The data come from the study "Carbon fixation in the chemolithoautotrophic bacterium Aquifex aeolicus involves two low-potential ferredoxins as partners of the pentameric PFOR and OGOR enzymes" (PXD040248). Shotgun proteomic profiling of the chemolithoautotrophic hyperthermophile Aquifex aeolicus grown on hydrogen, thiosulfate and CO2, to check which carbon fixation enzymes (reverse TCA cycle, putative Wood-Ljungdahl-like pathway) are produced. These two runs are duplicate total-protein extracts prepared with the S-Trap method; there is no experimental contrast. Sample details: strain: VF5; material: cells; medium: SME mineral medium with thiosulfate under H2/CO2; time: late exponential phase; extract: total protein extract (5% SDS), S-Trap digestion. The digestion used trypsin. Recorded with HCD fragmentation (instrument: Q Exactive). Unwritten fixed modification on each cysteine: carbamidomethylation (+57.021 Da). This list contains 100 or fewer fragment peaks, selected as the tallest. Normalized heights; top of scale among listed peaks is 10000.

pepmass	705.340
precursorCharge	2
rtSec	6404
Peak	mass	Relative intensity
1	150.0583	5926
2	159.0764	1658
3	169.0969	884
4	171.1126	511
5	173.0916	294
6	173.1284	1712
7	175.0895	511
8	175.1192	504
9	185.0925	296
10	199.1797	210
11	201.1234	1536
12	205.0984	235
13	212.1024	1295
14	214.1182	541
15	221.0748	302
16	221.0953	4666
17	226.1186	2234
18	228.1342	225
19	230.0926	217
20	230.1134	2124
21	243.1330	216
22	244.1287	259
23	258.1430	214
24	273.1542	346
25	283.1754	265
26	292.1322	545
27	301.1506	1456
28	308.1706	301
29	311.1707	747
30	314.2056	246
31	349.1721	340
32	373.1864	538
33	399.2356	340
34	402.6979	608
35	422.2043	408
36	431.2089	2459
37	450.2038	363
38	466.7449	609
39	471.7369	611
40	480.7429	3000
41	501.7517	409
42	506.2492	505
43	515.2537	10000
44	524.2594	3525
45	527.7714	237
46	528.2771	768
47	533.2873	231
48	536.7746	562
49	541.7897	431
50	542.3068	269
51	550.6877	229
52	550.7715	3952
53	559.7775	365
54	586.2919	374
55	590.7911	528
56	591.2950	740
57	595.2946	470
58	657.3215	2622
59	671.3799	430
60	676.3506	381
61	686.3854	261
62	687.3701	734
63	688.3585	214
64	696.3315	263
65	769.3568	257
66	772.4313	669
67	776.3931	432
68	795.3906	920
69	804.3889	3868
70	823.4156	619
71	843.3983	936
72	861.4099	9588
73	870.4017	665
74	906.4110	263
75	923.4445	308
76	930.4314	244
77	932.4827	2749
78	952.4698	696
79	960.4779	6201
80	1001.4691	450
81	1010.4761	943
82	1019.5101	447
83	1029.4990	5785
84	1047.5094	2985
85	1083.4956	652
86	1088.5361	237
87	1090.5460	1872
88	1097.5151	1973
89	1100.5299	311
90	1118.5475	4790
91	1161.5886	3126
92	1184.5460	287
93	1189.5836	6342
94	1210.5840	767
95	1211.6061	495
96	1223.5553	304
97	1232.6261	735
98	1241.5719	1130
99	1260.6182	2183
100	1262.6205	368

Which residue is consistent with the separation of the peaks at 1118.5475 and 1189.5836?
Between the peaks lies a gap of 71.0361, matching alanine (A), for which the residue mass is 71.0371.

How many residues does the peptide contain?
It contains 13 residues.

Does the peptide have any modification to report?
No, nothing to report.

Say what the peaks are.
  150.0583 y1 +M
  221.0953 y2 +A
  292.1322 y3 +A
  450.2038 y5 +SA
  399.2356 b3 +RLE
  528.2771 b4 +E
  657.3215 b5 +E
  804.3889 b6 +F
  402.6979 b6 2+
  861.4099 b7 +G
  431.2089 b7 2+
  960.4779 b8 +V
  480.7429 b8 2+
  1047.5094 b9 +S
  524.2594 b9 2+
  1118.5475 b10 +A
  559.7775 b10 2+
  1189.5836 b11 +A
  595.2946 b11 2+
  1260.6182 b12 +A
  843.3983 b7-H2O
  422.2043 b7-H2O 2+
  471.7369 b8-H2O 2+
  1029.4990 b9-H2O
  515.2537 b9-H2O 2+
  1100.5299 b10-H2O
  550.7715 b10-H2O 2+
  586.2919 b11-H2O 2+
  776.3931 a6
  932.4827 a8
  1019.5101 a9
  1090.5460 a10
  1161.5886 a11
  1232.6261 a12
  696.3315 precursor-H2O 2+
  159.0764 internal SA
  205.0984 internal FG
  212.1024 internal SAA-H2O
  214.1182 internal AAA
  226.1186 internal GVS-H2O
  230.1134 internal SAA
  243.1330 internal LE
  244.1287 internal GVS
  258.1430 internal VSA
  301.1506 internal SAAA

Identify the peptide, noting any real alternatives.
RLEEEFGVSAAAM - 99%

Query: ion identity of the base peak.
m/z 515.2537 represents b9-H2O 2+, namely the first 9 residues (RLEEEFGVS), charge 2+ after loss of water.

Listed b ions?
b3, b4, b5, b6, b7, b8, b9, b10, b11 and b12.

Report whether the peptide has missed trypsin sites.
The missed-cleavage count is 1, with no cut after R1.